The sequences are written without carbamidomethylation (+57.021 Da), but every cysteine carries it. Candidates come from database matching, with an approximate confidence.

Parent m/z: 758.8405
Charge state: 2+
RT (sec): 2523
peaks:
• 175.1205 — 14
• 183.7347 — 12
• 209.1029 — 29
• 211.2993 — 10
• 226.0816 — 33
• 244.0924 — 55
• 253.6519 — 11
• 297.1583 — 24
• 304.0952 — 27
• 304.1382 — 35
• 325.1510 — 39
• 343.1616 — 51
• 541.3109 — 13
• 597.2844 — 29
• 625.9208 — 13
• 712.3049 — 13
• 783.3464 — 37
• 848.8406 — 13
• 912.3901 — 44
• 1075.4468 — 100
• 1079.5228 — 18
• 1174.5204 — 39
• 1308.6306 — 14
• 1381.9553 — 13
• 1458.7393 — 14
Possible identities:
1. ENVVYEADMQYR (high)
Modified residues: none
Explained intensity: 65%
Cleavages seen: 8 of 11
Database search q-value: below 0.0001
Protein match: Integrin alpha-1 (ITGA1, F1MMN6)
Position in protein: 711-722
Organism: Bos taurus
Stretches of unproven order: E1-N2, M9-Y11
Peaks accounted for: 175.1205 is y1+; 597.2844 is y4+; 712.3049 is y5+; 783.3464 is y6+; 912.3901 is y7+; 1075.4468 is y8+; 1174.5204 is y9+; 244.0924 is b2+; 343.1616 is b3+; 226.0816 is b2-H2O+; 325.1510 is b3-H2O+

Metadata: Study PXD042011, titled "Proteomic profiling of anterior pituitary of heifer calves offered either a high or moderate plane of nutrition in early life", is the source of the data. Species sampled: Bos taurus. Sample conditions: material: anterior pituitary; time: 21 weeks of age. Proteolytic enzyme: trypsin. The instrument in this experiment was Q Exactive HF; ions were fragmented by HCD.